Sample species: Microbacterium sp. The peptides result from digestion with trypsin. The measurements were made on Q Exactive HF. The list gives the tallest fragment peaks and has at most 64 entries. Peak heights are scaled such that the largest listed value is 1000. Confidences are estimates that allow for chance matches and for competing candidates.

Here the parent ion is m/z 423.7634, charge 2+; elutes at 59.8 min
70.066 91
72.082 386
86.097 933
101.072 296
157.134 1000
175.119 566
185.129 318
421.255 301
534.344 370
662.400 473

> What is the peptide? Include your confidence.
ALQLVFR - high

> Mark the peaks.
a2 157.134, imm L/I 86.097, y1 175.119, y5 662.400, imm V 72.082, y4 534.344, b2 185.129, y3 421.255, imm Q 101.072